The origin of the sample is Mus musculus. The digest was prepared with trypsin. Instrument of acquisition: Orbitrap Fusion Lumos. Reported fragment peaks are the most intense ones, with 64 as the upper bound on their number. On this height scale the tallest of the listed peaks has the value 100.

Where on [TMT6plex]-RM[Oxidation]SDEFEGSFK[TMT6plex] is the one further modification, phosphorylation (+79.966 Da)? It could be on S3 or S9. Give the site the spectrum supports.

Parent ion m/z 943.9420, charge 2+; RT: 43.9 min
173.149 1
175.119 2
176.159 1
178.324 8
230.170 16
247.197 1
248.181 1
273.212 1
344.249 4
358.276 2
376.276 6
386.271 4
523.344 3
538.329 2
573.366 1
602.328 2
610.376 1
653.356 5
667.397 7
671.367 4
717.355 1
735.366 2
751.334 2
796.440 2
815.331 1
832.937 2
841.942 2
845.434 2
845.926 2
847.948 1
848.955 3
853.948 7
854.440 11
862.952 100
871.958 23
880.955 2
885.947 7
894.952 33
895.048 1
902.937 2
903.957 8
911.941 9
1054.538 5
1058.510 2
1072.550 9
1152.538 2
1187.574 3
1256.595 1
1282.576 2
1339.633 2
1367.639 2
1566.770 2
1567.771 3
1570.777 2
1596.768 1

The modification is on S3: [TMT6plex]-RM[Oxidation]S[Phospho]DEFEGSFK[TMT6plex]. Agreement with y4 at 667.397, y7 at 1072.550 and y8 at 1187.574 is found for S3 but not for S9.

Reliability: 99%
Interpreted peaks: 230.170 (tag ion) | 358.276 (a1) | 376.276 (y1) | 386.271 (b1) | 523.344 (y2) | 602.328 (b3-H3PO4) | 610.376 (y3) | 667.397 (y4) | 717.355 (b4-H3PO4) | 751.334 (b4-CH4SO) | 796.440 (y5) | 815.331 (b4) | 894.952 (parent-H3PO4++) | 911.941 (parent-CH4SO++) | 1054.538 (y7-H2O) | 1072.550 (y7) | 1187.574 (y8) | 1256.595 (y9-H3PO4)